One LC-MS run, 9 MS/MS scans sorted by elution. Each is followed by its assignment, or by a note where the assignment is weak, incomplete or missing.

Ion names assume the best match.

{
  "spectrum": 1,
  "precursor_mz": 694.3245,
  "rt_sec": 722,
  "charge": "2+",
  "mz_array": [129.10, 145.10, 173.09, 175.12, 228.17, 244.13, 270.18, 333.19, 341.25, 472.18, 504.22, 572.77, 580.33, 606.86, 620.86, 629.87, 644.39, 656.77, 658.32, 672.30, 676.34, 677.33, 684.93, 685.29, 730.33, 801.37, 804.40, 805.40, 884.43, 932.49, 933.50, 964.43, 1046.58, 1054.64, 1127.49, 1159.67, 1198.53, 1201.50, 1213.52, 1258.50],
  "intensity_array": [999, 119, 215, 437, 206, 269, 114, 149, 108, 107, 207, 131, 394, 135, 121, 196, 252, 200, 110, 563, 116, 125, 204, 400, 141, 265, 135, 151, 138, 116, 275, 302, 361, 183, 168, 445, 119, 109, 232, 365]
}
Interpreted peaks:
175.12  y1 +R
504.22  y4 +PCE
572.77  y9++
173.09  b2 +TA
244.13  b3 +A
884.43  b8
1213.52  b11 +PCE
730.33  y6-NH3
801.37  y7-NH3
964.43  y8-NH3
1127.49  y9-NH3
1198.53  y10-NH3
145.10  a2
Putative peptide: TAAYYASRPCER, 0.90
Modifications: none
Chemical formula: C59H90N18O19S
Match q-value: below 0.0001

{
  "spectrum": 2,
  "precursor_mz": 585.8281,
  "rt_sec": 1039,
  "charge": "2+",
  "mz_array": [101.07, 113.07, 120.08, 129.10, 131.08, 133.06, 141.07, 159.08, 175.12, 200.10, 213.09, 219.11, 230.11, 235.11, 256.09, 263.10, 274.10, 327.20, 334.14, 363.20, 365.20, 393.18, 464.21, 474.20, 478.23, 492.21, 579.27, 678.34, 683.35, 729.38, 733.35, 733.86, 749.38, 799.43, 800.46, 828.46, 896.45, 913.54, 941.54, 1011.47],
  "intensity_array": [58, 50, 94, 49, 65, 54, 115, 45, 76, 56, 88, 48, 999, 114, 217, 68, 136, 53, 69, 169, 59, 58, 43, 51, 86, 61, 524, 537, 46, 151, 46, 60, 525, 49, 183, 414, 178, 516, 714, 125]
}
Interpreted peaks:
133.06  y1 +N
230.11  y2 +P
729.38  b6
365.20  b6++
828.46  b7 +V
941.54  b8 +I
213.09  y2-NH3
800.46  a7
913.54  a8
101.07  immonium Q
Putative peptide: LRTTEQVIPN, 0.90
Modifications: none
Chemical formula: C50H87N15O17
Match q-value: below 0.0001
Likely also present: GTDFAVTDTSR (2+), giving b2 159.08, y1 175.12, b3 274.10, y3 363.20, y4 478.23, b5 492.21, y5 579.27, y6 678.34, y7 749.38, y8 896.45, y9 1011.47

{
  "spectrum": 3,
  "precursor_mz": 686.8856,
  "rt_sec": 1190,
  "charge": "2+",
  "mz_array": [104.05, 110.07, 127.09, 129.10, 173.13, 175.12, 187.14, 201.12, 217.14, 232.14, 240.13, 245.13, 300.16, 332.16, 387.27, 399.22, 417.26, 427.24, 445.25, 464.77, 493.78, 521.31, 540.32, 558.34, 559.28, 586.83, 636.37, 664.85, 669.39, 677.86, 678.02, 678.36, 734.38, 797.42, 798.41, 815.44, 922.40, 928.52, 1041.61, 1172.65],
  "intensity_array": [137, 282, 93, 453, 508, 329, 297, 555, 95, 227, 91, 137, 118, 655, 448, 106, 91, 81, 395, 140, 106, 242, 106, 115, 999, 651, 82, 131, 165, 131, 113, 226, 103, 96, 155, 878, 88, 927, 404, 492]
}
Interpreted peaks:
175.12  y1 +R
232.14  y2 +G
559.28  y5 +PTE
815.44  y7 +QK
928.52  y8 +L
464.77  y8++
1041.61  y9 +L
521.31  y9++
1172.65  y10 +M
586.83  y10++
201.12  b2 +TV
332.16  b3 +M
445.25  b4 +L
558.34  b5 +L
797.42  y7-H2O
798.41  y7-NH3
427.24  b4-H2O
540.32  b5-H2O
173.13  a2
417.26  a4
217.14  int(ML-CO)
245.13  int(ML)
104.05  immonium M
Putative peptide: TVMLLQKPTEGR, 0.99
Modifications: none
Chemical formula: C59H105N17O18S
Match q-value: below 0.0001

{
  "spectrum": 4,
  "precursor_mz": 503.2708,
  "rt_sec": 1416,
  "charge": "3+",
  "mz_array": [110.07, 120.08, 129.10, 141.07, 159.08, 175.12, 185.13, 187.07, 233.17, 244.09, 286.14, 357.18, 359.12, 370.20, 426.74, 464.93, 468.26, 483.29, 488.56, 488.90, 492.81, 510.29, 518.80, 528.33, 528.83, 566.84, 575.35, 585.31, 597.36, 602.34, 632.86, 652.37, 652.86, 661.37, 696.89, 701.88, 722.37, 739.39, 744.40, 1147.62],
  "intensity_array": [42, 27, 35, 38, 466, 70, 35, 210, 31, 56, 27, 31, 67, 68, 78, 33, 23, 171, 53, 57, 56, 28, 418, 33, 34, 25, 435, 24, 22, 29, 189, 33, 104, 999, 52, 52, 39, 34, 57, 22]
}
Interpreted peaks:
175.12  y1 +R
602.34  y5
739.39  y6 +H
370.20  y6++
426.74  y7++ +L
483.29  y8++ +L
518.80  y9++ +A
575.35  y10++ +L
632.86  y11++ +D
661.37  y12++ +G
696.89  y13++ +A
187.07  b2 +DA
244.09  b3 +G
359.12  b4 +D
585.31  y5-NH3
722.37  y6-NH3
510.29  y9-NH3++
566.84  y10-NH3++
652.37  y12-H2O++
652.86  y12-NH3++
159.08  a2
185.13  int(LA)
286.14  int(GDL)
357.18  int(AGDL)
110.07  immonium H
Putative peptide: DAGDLALLHAARER, 0.99
Modifications: none
Chemical formula: C63H106N22O21
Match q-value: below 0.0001

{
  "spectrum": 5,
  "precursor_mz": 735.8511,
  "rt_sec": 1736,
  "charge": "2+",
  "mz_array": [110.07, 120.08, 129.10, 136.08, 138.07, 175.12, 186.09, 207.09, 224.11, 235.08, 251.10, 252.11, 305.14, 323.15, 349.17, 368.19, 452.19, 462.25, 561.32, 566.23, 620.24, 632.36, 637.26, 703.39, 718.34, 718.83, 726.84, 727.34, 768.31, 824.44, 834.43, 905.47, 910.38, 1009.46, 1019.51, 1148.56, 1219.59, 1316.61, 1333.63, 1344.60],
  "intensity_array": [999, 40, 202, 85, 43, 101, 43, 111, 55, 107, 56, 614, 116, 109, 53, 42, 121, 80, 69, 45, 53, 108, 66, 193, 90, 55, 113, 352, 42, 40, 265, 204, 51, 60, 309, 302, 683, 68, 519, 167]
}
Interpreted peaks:
175.12  y1 +R
349.17  y3 +AC
462.25  y4 +L
561.32  y5 +V
632.36  y6 +A
703.39  y7 +A
834.43  y8 +M
905.47  y9 +A
1019.51  y10 +N
1148.56  y11 +E
1219.59  y12 +A
1333.63  y13 +N
252.11  b2 +HN
323.15  b3 +A
452.19  b4 +E
566.23  b5 +N
637.26  b6 +A
768.31  b7 +M
910.38  b9 +AA
1316.61  y13-NH3
235.08  b2-NH3
305.14  b3-H2O
620.24  b6-NH3
224.11  a2
726.84  prec-H2O++
727.34  prec-NH3++
186.09  int(NA)
110.07  immonium H
Putative peptide: HNAENAMAAVLACR, 0.99
Modifications: none
Chemical formula: C59H99N21O19S2
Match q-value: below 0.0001

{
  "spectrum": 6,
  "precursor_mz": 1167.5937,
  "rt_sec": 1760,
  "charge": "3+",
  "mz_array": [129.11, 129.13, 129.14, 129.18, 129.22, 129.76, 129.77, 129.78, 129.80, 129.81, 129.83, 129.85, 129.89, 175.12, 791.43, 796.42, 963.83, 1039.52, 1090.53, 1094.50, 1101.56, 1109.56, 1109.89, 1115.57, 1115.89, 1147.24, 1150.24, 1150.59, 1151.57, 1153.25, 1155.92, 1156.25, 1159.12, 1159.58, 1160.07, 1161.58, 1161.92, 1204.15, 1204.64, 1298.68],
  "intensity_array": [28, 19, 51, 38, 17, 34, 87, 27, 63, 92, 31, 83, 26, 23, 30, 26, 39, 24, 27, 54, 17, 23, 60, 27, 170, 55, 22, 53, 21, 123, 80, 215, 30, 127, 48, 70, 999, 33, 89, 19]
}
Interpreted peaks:
175.12  y1 +R
1204.15  y20++
1094.50  b9
1161.58  prec-H2O+++
1161.92  prec-NH3+++
1204.64  y20++ isotope
Putative peptide: SREVGTWYDRIQSVNERPPQPPRGELFMR, 0.60

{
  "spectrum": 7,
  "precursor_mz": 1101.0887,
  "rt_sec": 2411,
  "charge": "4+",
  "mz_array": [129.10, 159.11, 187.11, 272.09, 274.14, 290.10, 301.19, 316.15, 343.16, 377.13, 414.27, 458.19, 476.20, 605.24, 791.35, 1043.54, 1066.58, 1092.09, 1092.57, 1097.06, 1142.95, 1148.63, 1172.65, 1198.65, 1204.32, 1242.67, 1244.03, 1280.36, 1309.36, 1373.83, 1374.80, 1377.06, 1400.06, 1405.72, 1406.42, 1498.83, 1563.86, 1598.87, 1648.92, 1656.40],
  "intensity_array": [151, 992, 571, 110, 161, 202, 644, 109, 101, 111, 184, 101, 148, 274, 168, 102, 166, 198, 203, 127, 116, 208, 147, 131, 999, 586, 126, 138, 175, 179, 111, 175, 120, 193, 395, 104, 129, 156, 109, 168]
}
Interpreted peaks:
301.19  y3 +PGK
414.27  y4 +L
1373.83  y12
1498.83  y26++
1598.87  y28++ +AE
1204.32  y32+++
1242.67  y33+++ +D
1280.36  y34+++ +L
1309.36  y35+++ +S
1405.72  y38+++ +SSD
187.11  b2 +SV
274.14  b3 +S
476.20  b5 +SD
791.35  b8 +SLD
1400.06  b38+++
129.10  y1-H2O
343.16  b4-H2O
458.19  b5-H2O
159.11  a2
272.09  int(SSD-H2O)
290.10  int(SSD)
377.13  int(SSDS)
Putative peptide: SVSSDSLDPAFVAEEQEIAKQQLIQEGKPEHLLEKILPGK, 0.90
Modifications: none
Chemical formula: C195H318N50O65
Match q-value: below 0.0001

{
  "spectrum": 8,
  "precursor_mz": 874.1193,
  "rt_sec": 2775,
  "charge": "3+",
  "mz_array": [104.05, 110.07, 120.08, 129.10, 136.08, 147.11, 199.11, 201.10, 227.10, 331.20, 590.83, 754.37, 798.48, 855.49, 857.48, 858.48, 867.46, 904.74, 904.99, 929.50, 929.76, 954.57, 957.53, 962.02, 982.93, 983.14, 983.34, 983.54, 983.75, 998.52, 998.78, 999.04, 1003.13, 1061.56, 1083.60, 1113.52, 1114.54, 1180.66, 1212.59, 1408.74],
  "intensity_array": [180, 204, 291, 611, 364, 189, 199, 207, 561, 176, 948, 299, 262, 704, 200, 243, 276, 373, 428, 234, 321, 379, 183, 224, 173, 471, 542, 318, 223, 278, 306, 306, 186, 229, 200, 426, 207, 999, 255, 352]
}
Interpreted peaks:
147.11  y1 +K
798.48  y7
855.49  y8 +G
954.57  y9 +V
1083.60  y10 +E
1180.66  y11 +P
590.83  y11++
1408.74  y13 +PM
998.52  y18++
754.37  b8
867.46  b9 +L
1113.52  b11 +MD
1212.59  b12 +V
129.10  y1-H2O
199.11  int(PE-CO)
227.10  int(PE)
104.05  immonium M
Putative peptide: TQAGPGLELMDVPMPEVGPNDVLIK, 0.90
Modifications: none
Chemical formula: C115H190N28O37S2
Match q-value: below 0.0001

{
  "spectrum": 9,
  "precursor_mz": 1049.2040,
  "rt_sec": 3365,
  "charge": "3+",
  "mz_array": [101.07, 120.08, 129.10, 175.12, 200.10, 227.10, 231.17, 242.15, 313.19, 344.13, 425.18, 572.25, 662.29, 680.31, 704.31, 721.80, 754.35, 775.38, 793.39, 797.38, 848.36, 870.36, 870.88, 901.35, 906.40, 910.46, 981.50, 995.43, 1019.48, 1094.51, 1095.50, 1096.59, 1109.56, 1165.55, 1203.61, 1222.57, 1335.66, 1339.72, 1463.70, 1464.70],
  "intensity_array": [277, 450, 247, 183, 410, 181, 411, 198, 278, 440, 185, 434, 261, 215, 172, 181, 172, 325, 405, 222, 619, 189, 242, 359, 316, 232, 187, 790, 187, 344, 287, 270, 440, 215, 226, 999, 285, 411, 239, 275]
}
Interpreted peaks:
231.17  y2 +LV
1339.72  y12
313.19  b4
680.31  b7 +CYT
793.39  b8 +L
1019.48  b10 +PE
1203.61  b12 +IA
662.29  b7-H2O
775.38  b8-H2O
200.10  int(AAG)
344.13  int(PMD)
101.07  immonium Q
120.08  immonium F
Putative peptide: LAAGCYTLPEIAPMDFLPGDREELIAQLV, 0.90
Modifications: none
Chemical formula: C142H225N33O43S2
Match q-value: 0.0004

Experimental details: Species: Akkermansia muciniphila ATCC BAA-835. The sample: strain: MucT (ATCC BAA-835); material: cells; medium: basal medium; treatment: vehicle control; time: 21 h. Protein cleavage by trypsin. Tandem mass spectra were obtained on Orbitrap Exploris 480 by means of HCD fragmentation.